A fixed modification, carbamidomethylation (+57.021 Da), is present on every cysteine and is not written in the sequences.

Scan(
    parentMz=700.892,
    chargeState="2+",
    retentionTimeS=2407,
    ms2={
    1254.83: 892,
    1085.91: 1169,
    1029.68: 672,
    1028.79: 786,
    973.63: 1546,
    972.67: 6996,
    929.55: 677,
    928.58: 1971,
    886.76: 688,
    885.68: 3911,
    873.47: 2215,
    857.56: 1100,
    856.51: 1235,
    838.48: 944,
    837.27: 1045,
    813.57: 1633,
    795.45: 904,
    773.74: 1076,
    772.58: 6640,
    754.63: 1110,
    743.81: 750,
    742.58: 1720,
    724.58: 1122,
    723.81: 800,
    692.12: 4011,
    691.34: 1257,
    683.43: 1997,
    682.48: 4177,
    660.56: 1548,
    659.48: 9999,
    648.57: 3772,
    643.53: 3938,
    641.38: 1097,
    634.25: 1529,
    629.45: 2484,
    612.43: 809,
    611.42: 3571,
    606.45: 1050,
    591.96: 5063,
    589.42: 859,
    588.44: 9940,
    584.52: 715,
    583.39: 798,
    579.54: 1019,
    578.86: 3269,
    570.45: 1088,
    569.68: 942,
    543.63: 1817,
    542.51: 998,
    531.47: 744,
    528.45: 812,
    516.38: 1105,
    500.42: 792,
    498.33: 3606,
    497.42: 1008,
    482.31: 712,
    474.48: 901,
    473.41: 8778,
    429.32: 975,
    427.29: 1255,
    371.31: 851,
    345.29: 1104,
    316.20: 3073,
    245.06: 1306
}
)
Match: DEALSLIAN(deam)GLRK (very high)
Modifications: deamidation on N9 | Chemical formula: C60H105N17O21 | Calculated mass: 1399.7671 Da | Share of listed intensity explained: 69% | Bonds covered: 10 of 12 | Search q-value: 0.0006 | Protein match: Gamma-glutamyl phosphate reductase (proA, P39821) | Location: 27-39 | Measured neutral mass: 1399.769 Da | Order taken from the database: G10-R12
Fragment assignments: 473.41 y4; 588.44 y5 +N(deam); 659.48 y6 +A; 772.58 y7 +I; 885.68 y8 +L; 972.67 y9 +S; 1085.91 y10 +L; 543.63 y10++; 578.86 y11++ +A; 643.53 y12++ +E; 245.06 b2 +DE; 316.20 b3 +A; 429.32 b4 +L; 516.38 b5 +S; 629.45 b6 +L; 742.58 b7 +I; 813.57 b8 +A; 928.58 b9 +N(deam); 1254.83 b12 +GLR; 570.45 y5-H2O; 498.33 b5-H2O; 611.42 b6-H2O; 724.58 b7-H2O; 795.45 b8-H2O; 692.12 precursor-H2O++; 474.48 y4 13C; 589.42 y5 13C; 612.43 b6-H2O 13C; 660.56 y6 13C; 773.74 y7 13C; 886.76 y8 13C; 929.55 b9 13C; 973.63 y9 13C

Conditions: Sample species: Bacillus subtilis subsp. subtilis str. 168. Conditions of this sample: strain: 168 trp+; material: cells (intracellular proteins); extract: Lys-C digest; method: LTQ Orbitrap Elite, CID. Which fragmentation method? CID. The fragment scans are low resolution (about ±0.5 m/z).